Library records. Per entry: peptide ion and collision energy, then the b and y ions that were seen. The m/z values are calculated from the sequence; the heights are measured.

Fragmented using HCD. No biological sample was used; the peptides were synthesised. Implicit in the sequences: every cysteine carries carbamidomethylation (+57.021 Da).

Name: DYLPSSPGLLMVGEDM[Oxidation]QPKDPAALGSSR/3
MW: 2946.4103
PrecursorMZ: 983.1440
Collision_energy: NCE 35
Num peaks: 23
175.119 8 y1+
262.151 3 y2+
279.098 32 b2+
349.183 2 y3+
392.182 3 b3+
406.204 11 y4+
519.289 7 y5+
549.799 3 y11++
590.326 4 y6+
661.363 1 y7+
687.346 3 y13++
758.416 100 y8+
837.891 4 y16++
873.442 8 y9+
887.425 2 y17++
952.946 3 y18++
1001.537 2 y10+
1009.488 1 y19++
1094.541 1 y21++
1098.590 22 y11+
1143.067 1 y22++
1226.649 1 y12+
1674.775 1 y16+

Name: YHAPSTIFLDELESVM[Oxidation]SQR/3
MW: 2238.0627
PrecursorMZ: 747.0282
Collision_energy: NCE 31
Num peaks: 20
175.119 41 y1+
301.130 29 b2+
372.167 30 b3+
385.695 13 b7++
390.210 44 y3+
459.229 13 b8++
537.245 50 y4+
636.313 29 y5+
657.299 23 b6+
723.345 82 y6+
770.383 100 b7+
852.388 83 y7+
917.452 61 b8+
965.472 33 y8+
1030.536 25 b9+
1094.515 14 y9+
1145.563 44 b10+
1209.542 21 y10+
1274.605 33 b11+
1322.626 10 y11+

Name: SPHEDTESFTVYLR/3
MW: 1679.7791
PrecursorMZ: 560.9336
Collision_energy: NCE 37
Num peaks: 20
175.119 37 y1+
185.092 4 b2+
275.671 2 y4++
288.203 16 y2+
322.151 11 b3+
334.138 1 b6++
398.659 1 b7++
442.175 1 b8++
451.194 8 b4+
451.266 95 y3+
550.335 71 y4+
566.221 10 b5+
651.382 100 y5+
667.268 9 b6+
796.311 13 b7+
798.451 15 y6+
883.343 11 b8+
885.483 15 y7+
1030.411 2 b9+
1131.459 1 b10+

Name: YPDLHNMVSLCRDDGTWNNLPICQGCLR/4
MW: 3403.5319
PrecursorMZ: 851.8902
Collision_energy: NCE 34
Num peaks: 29
175.119 10 y1+
261.123 3 b2+
370.672 3 b6++
376.150 6 b3+
436.192 2 b7++
448.234 1 y3+
489.234 3 b4+
502.244 14 y8++
505.255 9 y4+
529.242 1 b9++
558.786 2 y9++
626.293 6 b5+
633.314 11 y5+
725.651 3 b18+++
740.336 4 b6+
793.344 25 y6+
801.360 3 b20+++
801.364 3 b13++
858.877 4 b14++
871.377 5 b7+
887.388 3 b15++
906.428 10 y7+
937.912 12 b16++
970.445 4 b8+
1003.481 100 y8+
1030.951 6 b17++
1087.973 10 b18++
1116.565 3 y9+
1144.994 13 b19++